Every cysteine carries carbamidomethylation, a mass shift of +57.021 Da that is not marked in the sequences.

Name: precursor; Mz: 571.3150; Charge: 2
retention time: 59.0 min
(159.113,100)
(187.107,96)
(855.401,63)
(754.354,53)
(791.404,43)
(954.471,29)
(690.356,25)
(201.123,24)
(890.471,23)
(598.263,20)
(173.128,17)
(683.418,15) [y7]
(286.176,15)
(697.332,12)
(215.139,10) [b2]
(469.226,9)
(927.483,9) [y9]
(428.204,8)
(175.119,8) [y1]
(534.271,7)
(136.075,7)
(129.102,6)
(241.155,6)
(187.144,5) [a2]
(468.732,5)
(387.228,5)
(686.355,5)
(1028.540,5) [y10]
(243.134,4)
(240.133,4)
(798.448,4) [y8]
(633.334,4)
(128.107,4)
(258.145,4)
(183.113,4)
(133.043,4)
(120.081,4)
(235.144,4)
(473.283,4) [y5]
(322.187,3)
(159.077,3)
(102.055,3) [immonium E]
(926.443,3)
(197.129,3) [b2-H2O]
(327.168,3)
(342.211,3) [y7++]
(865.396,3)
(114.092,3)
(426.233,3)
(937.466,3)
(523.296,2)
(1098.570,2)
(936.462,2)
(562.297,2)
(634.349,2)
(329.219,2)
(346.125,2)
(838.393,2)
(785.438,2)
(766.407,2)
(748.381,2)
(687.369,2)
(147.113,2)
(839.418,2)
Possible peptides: {"ITEDPIAAVGR": "85%"}
Modified residues: none
Mass error: +1.4 ppm
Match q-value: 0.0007
Precursor neutral mass: 1140.615 Da
Peptide ends: one end was not made by the enzyme
Residues the ladder does not order: P5-I6, A7-G10

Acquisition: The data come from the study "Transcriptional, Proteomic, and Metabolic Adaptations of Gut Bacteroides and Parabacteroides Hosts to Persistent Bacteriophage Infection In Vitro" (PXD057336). Proteins were proteolysed with trypsin. Instrument and fragmentation method: Orbitrap Exploris 480, HCD.